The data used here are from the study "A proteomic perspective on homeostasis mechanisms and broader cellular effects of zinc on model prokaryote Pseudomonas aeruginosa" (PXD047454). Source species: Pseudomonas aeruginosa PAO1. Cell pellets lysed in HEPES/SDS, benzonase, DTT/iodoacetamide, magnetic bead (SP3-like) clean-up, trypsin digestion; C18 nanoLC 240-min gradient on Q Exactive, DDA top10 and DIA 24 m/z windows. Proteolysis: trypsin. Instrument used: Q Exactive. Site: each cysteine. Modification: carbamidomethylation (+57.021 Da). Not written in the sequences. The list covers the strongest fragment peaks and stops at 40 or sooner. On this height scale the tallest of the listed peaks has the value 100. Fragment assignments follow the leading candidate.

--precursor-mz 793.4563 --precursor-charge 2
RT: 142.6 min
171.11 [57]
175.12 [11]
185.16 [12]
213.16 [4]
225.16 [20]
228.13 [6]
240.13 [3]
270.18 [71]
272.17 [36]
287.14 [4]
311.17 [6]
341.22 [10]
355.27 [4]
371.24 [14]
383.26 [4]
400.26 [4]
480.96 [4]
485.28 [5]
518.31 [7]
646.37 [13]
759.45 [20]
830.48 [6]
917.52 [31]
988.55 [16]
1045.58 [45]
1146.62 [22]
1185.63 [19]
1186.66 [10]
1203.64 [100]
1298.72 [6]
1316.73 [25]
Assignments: y12 at 1203.64 | b3 at 270.18 | b2 at 171.11 | y10 at 1045.58 | y2 at 272.17 | y8 at 917.52 | y13 at 1316.73 | y11 at 1146.62 | y6 at 759.45 | y12-H2O at 1185.63 | y9 at 988.55 | y3 at 371.24 | y5 at 646.37 | internal-VI-CO at 185.16 | y1 at 175.12 | internal-AVIG at 341.22 | y4 at 518.31 | y7 at 830.48 | y13-H2O at 1298.72 | internal-GTGA at 287.14 | a4 at 355.27 | internal-VI at 213.16 | b4 at 383.26
Best match: VAVIGTGASAIQFVPR
Estimated probability: 99%
Modifications: none
Calculated mass: 1584.8988 Da
Backbone bonds with an ion: 14 of 15
Species: Pseudomonas aeruginosa
Measured neutral mass: 1584.898 Da